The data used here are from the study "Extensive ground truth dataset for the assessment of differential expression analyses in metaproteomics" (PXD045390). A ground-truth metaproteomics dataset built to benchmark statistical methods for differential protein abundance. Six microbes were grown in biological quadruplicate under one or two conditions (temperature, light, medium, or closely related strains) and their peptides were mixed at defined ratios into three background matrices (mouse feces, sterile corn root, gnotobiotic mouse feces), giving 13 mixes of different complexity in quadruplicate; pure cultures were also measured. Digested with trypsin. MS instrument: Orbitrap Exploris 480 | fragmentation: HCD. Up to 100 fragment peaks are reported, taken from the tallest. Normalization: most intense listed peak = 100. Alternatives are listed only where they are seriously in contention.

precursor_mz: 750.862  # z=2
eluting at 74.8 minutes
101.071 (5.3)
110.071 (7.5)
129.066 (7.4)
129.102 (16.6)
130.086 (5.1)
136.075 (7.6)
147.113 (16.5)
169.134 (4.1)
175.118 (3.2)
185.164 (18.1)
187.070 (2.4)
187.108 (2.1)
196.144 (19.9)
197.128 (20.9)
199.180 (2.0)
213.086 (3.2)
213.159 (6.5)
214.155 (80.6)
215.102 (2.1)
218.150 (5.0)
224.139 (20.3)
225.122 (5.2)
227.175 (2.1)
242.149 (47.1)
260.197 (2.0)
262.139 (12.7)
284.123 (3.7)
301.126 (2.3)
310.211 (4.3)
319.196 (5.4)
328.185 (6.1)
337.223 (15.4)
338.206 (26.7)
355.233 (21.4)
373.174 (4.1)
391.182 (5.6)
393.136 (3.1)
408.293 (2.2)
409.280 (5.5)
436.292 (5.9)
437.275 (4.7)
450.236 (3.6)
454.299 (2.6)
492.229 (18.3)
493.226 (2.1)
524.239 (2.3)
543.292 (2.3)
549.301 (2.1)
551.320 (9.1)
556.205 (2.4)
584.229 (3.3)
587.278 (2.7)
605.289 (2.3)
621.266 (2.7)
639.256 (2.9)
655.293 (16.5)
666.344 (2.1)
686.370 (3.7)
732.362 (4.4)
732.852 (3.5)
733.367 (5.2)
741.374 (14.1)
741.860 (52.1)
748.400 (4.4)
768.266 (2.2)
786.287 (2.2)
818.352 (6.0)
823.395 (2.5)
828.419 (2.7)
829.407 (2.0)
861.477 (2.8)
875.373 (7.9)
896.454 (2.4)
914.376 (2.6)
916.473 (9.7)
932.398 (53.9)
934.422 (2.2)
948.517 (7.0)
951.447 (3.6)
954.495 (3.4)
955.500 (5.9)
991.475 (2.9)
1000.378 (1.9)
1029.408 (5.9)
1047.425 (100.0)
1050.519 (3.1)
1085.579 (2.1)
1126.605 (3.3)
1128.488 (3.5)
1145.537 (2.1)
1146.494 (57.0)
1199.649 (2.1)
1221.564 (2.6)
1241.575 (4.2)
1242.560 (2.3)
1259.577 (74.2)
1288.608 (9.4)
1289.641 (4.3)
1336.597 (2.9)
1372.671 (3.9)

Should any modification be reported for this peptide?
Negative.

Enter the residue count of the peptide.
It has 13 residues.

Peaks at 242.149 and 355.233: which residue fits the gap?
The distance between the peaks is 113.084, which fits the residue mass of leucine or isoleucine (L/I), 113.084.

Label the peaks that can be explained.
y_1	147.11
y_2	262.14
y_3	391.18
y_4	492.23
y_5	655.29
y_6	818.35
y_7	875.37
y_8	932.40
y_9	1047.43
y_10	1146.49
y_11	1259.58
y_12	1372.67
b_2	242.15
b_3	355.23
b_4	454.30
y_1-H2O	129.10
y_1-NH3	130.09
y_3-H2O	373.17
y_9-H2O	1029.41
y_10-H2O	1128.49
y_11-H2O	1241.58
y_11-NH3	1242.56
b_2-H2O	224.14
b_2-NH3	225.12
b_3-H2O	337.22
b_3-NH3	338.21
b_4-H2O	436.29
b_4-NH3	437.28
b_5-H2O	551.32
b_7-NH3	666.34
b_8-H2O	828.42
b_8-NH3	829.41
b_12-H2O	1336.60
a_1	101.07
a_2	214.16
p-H2O^2	741.86
int. LV-CO	185.16
int. VD-CO	187.11
int. IL-CO	199.18
int. LV	213.16
int. VD	215.10
int. IL	227.18
int. LVD	328.19
immonium Y	136.08

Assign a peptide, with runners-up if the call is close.
QILVDGGYYTEDK (very high, 99%)
Likely co-fragmented peptide: EGLDHSLAQVMTAK (2+), giving b_2 187.07, y_2 218.15, y_3 319.20, y_4 450.24, y_7 748.40, b_8 823.40, y_9 948.52, b_9 951.45, b_10 1050.52, y_10 1085.58